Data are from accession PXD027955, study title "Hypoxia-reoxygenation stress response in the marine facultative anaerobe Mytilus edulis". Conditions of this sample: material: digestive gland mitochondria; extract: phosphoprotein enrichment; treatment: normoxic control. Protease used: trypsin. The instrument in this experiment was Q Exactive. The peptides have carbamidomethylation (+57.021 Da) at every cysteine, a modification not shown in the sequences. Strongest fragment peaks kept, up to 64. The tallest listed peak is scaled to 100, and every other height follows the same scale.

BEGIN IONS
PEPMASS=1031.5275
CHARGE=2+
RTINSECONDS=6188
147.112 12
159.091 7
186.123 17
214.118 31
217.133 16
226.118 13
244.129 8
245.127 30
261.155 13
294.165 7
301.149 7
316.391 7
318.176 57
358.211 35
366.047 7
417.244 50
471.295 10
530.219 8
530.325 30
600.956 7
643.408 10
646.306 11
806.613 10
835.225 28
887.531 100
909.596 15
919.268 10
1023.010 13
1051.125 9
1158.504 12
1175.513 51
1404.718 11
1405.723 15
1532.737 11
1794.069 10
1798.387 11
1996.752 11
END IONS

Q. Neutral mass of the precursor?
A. Using (m/z − 1.00728) × 2, the mass is 2061.040 Da.

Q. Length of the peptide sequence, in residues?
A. 19 residues in total.

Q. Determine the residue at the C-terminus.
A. Lysine [K].

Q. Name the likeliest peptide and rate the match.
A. NVNSDKSDDSIPFLLVGNK (secure)

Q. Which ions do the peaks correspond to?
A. 147.112: y(1), 261.155: y(2), 318.176: y(3), 417.244: y(4), 530.325: y(5), 643.408: y(6), 887.531: y(8), 214.118: b(2), 530.219: b(5), 1175.513: b(11), 244.129: y(2)-NH3, 301.149: y(3)-NH3, 186.123: a(2), 1023.010: precursor-NH3(2+), 217.133: internal PF-CO, 245.127: internal PF, 358.211: internal IPF, 471.295: internal IPFL

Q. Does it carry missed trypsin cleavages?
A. Total missed: 1 (after K6).

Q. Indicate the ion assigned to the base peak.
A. Ion y(8) is the peak at m/z 887.531: the last 8 residues (PFLLVGNK), charge 1+.

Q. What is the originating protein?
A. RALA (MEDL_5912, A0A8S3Q2M6), residues 184 to 202.